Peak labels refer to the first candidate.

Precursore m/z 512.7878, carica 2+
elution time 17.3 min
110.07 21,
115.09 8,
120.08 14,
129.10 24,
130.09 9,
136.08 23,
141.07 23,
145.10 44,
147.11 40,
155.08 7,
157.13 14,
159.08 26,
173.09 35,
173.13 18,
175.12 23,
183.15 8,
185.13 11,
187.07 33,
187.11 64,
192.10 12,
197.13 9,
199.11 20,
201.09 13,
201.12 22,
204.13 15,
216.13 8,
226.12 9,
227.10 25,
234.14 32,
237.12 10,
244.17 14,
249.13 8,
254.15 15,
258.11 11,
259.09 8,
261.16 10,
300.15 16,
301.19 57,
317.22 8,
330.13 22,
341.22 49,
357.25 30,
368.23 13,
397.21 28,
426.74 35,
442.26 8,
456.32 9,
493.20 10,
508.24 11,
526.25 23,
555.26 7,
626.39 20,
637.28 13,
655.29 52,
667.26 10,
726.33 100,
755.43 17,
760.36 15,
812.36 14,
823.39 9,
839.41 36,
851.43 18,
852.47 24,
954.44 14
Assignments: y1 at 147.11, y2 at 244.17, y3 at 341.22, y4 at 442.26, y6 at 626.39, y7 at 755.43, y8 at 852.47, y8^2 at 426.74, b2 at 173.09, y1-18 at 129.10, y1-17 at 130.09, b2-18 at 155.08, a2 at 145.10
Proposed sequence: ATPELATPPK
Certainty: very high
Also possible: none found
Modifications: none | Mass error: +1.0 ppm | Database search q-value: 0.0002 | Observed mass: 1023.561 Da | Stretches of unproven order: A1-T2, L5-A6

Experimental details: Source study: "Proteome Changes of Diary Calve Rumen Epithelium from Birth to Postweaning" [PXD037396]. Material from Bos taurus was analysed. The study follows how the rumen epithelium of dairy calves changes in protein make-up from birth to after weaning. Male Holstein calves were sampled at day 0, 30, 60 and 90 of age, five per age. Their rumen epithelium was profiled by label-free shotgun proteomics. Sample conditions: strain: Holstein; material: rumen epithelium. Enzyme used for proteolysis: trypsin. The spectra come from Q Exactive HF, and fragmentation was by HCD.